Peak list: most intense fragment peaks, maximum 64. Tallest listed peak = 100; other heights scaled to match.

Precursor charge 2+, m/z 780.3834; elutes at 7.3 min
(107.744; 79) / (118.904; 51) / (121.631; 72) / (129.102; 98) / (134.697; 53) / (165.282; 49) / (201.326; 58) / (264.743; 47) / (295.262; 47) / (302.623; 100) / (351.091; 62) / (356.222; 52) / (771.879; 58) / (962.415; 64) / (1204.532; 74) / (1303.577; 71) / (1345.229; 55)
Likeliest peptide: KQVNQGWGNQSGEK, low
Assigned peaks: 129.10 y(1)-H2O, 356.22 b(3), 771.88 precursor-NH3++, 962.42 y(9), 1204.53 y(11), 1303.58 y(12)

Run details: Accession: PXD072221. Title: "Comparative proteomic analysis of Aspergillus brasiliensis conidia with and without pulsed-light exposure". Taxonomy: Aspergillus brasiliensis CBS 101740. Experimental condition: strain: CBS 101740; material: conidia; treatment: untreated control; dose: 0 J/cm2. Proteins were digested with trypsin. The experiment used Q Exactive HF as its mass spectrometer.